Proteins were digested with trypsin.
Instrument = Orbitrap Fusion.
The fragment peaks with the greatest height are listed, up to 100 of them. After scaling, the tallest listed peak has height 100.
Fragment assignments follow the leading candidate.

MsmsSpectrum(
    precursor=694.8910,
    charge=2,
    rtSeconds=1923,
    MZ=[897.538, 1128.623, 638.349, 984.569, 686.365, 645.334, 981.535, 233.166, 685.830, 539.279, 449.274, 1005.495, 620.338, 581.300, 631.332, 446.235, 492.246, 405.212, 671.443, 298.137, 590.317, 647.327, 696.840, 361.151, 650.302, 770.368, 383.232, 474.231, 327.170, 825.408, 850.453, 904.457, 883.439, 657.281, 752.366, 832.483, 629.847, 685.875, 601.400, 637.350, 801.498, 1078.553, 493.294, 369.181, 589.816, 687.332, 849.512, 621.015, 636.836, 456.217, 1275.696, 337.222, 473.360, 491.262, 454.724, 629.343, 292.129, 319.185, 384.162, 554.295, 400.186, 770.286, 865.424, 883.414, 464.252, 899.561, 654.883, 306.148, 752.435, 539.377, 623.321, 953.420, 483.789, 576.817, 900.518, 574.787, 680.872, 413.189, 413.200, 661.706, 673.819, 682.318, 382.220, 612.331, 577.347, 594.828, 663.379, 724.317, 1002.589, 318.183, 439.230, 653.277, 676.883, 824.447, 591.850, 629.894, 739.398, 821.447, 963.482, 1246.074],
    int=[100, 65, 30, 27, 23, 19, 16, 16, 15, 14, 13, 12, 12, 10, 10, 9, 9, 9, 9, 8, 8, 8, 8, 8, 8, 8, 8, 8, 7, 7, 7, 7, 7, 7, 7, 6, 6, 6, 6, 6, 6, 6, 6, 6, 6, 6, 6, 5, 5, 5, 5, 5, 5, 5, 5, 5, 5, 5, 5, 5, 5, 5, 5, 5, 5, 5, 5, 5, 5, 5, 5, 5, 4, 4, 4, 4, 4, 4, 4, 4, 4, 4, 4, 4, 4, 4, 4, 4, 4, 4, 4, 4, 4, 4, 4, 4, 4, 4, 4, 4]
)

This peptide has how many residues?
A total of 13 residues.

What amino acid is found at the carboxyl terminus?
The residue is lysine (K).

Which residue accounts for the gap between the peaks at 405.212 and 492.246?
The interval measures 87.034 and matches serine (S), residue mass 87.032.

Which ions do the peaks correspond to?
y6	671.443
y8 +PE	897.538
y8++	449.274
y9 +S	984.569
y11 +GS	1128.623
y12 +F	1275.696
y12++	638.349
b3 +IFG	318.183
b4 +S	405.212
b5 +S	492.246
y12-H2O++	629.343
b5-H2O	474.231
a2	233.166
a5	464.252
internal FGS	292.129
internal PEA	298.137
internal PEAQI	539.279
y12-H2O++ isotope	629.847

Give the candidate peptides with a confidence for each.
IFGSSPEAQIIVK 99%

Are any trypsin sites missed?
It has none.